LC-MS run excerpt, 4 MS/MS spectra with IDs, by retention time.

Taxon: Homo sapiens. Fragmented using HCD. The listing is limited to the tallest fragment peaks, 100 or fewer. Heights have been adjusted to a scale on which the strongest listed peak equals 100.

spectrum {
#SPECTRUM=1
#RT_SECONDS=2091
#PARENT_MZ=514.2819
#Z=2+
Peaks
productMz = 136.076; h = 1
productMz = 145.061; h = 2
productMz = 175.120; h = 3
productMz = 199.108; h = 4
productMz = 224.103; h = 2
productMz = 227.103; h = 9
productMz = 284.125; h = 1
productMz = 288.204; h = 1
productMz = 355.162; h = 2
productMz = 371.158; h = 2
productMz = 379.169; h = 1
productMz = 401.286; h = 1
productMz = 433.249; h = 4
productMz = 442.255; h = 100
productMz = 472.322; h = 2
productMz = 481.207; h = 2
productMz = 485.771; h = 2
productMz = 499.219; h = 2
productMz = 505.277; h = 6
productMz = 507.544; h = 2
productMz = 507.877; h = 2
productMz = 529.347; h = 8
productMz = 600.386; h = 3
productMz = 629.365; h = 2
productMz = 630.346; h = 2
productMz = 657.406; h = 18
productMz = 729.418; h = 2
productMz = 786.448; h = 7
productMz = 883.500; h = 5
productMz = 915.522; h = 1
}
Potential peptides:
1) GSPEGAGALLR (confident)
Fragment matches:
| m/z | ion |
|---|---|
| 145.061 | b2 |
| 175.120 | y1 |
| 199.108 | int. PE-CO |
| 224.103 | b3-H2O |
| 227.103 | int. PE |
| 284.125 | int. PEG |
| 288.204 | y2 |
| 355.162 | int. PEGA |
| 371.158 | b4 |
| 401.286 | y3 |
| 433.249 | y9-H2O(2+) |
| 442.255 | y9(2+) |
| 472.322 | y4 |
| 481.207 | b6-H2O |
| 485.771 | y10(2+) |
| 499.219 | b6 |
| 505.277 | prec-H2O(2+) |
| 529.347 | y5 |
| 600.386 | y6 |
| 657.406 | y7 |
| 786.448 | y8 |
| 883.500 | y9 |

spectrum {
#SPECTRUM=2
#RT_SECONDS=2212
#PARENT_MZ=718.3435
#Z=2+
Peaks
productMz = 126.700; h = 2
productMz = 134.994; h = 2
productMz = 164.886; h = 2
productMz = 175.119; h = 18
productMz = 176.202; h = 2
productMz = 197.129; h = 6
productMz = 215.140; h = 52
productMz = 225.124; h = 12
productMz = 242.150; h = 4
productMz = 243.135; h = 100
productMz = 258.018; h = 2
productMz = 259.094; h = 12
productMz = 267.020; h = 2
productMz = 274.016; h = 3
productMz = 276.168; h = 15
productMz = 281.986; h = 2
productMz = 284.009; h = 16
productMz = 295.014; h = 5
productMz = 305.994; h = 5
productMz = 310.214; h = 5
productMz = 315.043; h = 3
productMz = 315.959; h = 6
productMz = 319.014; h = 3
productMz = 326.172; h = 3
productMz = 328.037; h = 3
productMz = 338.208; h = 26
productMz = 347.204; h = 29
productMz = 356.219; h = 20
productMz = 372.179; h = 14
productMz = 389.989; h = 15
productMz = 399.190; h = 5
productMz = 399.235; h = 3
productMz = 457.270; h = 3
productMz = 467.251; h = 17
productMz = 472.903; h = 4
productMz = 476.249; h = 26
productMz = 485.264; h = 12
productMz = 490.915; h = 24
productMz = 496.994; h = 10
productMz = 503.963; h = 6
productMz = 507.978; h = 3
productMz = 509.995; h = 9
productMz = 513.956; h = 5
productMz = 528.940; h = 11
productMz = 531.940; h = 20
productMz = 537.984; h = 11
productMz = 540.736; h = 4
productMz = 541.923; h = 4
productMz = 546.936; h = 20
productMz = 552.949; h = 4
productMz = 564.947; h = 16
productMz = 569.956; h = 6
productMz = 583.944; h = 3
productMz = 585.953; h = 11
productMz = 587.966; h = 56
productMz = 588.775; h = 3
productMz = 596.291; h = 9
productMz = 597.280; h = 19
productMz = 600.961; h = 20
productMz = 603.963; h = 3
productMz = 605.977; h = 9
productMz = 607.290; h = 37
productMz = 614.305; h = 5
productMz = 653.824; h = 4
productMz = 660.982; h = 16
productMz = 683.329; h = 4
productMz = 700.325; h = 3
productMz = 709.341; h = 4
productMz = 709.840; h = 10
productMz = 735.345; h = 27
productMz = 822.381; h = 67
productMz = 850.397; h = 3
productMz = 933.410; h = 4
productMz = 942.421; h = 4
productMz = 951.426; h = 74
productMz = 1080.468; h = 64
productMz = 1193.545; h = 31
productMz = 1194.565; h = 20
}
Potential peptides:
1) ELLEESQMEATR (confident)
Fragment matches:
| m/z | ion |
|---|---|
| 175.119 | y1 |
| 215.140 | a2 |
| 225.124 | b2-H2O |
| 243.135 | b2 |
| 259.094 | int. EE |
| 276.168 | y2 |
| 338.208 | b3-H2O |
| 347.204 | y3 |
| 356.219 | b3 |
| 372.179 | int. LEE |
| 457.270 | a4 |
| 467.251 | b4-H2O |
| 476.249 | y4 |
| 485.264 | b4 |
| 540.736 | y9(2+) |
| 596.291 | b5-H2O |
| 597.280 | y10(2+) |
| 607.290 | y5 |
| 614.305 | b5 |
| 653.824 | y11(2+) |
| 683.329 | b6-H2O |
| 709.341 | prec-H2O(2+) |
| 735.345 | y6 |
| 822.381 | y7 |
| 933.410 | y8-H2O |
| 942.421 | b8-H2O |
| 951.426 | y8 |
| 1080.468 | y9 |
| 1193.545 | y10 |

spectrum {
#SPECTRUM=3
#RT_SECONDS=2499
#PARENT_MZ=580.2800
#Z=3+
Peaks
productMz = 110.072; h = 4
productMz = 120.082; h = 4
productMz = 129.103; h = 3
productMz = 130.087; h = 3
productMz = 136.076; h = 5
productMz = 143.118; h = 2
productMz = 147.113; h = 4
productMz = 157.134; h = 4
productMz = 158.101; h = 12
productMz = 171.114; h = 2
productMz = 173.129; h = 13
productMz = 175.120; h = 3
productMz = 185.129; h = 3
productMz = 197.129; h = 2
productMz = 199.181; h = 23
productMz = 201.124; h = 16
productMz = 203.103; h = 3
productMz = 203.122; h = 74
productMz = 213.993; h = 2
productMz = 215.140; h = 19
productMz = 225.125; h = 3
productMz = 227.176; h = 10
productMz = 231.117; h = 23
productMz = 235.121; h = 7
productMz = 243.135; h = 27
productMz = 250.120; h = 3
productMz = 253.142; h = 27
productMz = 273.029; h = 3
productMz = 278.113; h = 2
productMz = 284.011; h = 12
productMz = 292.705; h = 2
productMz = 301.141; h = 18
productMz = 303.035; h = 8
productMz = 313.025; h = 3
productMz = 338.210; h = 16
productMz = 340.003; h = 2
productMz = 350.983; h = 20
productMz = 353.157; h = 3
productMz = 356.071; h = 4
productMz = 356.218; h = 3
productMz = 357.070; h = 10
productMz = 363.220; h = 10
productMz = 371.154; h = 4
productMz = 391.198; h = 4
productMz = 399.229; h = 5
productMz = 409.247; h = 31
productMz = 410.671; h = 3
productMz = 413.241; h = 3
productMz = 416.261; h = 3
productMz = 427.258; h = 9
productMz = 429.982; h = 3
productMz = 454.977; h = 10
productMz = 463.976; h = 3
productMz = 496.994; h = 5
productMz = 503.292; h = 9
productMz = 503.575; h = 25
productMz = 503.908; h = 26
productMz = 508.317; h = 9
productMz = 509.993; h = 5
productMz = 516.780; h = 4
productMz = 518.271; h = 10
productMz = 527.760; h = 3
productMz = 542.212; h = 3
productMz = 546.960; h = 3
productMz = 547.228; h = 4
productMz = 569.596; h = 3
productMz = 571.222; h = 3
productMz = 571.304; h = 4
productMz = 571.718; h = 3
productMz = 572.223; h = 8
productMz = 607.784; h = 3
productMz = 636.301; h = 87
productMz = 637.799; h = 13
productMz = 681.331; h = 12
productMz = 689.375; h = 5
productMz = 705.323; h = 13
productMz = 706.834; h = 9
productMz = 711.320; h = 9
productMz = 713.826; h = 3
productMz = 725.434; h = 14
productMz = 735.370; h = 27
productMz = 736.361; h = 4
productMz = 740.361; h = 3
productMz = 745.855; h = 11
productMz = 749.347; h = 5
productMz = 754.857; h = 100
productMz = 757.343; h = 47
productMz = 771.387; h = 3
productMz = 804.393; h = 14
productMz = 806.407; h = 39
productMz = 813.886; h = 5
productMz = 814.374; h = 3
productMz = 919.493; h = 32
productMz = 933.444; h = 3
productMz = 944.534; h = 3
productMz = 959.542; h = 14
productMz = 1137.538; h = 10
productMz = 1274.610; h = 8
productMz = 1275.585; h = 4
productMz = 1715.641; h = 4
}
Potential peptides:
1) MVPHHGFEDWSQIR (confident)
Fragment matches:
| m/z | ion |
|---|---|
| 110.072 | immonium H |
| 120.082 | immonium F |
| 175.120 | y1 |
| 203.122 | a2 |
| 231.117 | b2 |
| 399.229 | y3-NH3 |
| 416.261 | y3 |
| 503.292 | y4 |
| 503.575 | y12(3+) |
| 503.908 | y12(3+) M+1 |
| 637.799 | y10(2+) |
| 689.375 | y5 |
| 745.855 | y12-H2O(2+) |
| 754.857 | y12(2+) |
| 804.393 | y6 |
| 933.444 | y7 |
| 1137.538 | y9 |
| 1274.610 | y10 |

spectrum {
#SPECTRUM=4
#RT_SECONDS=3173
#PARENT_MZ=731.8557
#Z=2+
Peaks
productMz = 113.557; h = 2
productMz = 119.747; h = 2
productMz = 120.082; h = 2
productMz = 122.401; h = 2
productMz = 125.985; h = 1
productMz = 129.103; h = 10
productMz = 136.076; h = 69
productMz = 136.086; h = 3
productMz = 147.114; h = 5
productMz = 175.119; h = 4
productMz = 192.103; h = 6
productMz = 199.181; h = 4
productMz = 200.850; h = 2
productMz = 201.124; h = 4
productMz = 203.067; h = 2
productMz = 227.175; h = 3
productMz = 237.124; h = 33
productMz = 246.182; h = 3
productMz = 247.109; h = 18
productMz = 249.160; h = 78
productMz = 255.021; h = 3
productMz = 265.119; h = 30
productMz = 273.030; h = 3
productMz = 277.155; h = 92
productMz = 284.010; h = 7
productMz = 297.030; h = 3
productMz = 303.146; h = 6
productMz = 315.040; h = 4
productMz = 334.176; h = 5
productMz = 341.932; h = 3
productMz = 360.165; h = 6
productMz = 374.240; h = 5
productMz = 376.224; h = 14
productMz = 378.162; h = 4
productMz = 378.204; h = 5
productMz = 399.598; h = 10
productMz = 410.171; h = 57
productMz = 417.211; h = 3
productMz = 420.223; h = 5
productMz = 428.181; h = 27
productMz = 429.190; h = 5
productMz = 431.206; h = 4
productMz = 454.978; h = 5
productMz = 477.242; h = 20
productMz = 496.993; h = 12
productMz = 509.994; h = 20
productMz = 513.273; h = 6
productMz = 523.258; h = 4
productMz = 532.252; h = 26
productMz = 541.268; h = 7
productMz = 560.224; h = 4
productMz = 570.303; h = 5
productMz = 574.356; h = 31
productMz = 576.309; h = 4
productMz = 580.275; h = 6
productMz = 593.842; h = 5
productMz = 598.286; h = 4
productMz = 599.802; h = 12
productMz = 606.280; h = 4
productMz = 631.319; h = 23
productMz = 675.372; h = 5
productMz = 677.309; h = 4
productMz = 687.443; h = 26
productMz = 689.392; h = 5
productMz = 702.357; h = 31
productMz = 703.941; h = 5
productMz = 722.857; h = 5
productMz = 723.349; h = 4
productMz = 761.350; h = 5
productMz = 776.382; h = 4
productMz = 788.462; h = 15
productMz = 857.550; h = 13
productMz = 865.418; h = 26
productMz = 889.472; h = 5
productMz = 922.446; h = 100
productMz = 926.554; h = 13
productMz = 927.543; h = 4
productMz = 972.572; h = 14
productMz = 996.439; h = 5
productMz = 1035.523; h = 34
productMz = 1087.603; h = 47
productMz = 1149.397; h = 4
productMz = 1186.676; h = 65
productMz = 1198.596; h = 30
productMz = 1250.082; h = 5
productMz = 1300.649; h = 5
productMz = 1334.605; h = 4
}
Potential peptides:
1) YTYLGYAVTAGHF (confident)
Fragment matches:
| m/z | ion |
|---|---|
| 120.082 | immonium F |
| 136.076 | immonium Y |
| 201.124 | int. VT |
| 237.124 | a2 |
| 247.109 | b2-H2O |
| 249.160 | int. YL-CO |
| 265.119 | b2 |
| 277.155 | int. YL |
| 303.146 | y2 |
| 334.176 | int. YLG |
| 360.165 | y3 |
| 378.204 | int. TYL |
| 410.171 | b3-H2O |
| 428.181 | b3 |
| 431.206 | y4 |
| 513.273 | a4 |
| 523.258 | b4-H2O |
| 532.252 | y5 |
| 541.268 | b4 |
| 580.275 | b5-H2O |
| 598.286 | b5 |
| 599.802 | y11(2+) |
| 631.319 | y6 |
| 702.357 | y7 |
| 722.857 | prec-H2O(2+) |
| 723.349 | prec-NH3(2+) |
| 761.350 | b6 |
| 865.418 | y8 |
| 922.446 | y9 |
| 1035.523 | y10 |
| 1198.596 | y11 |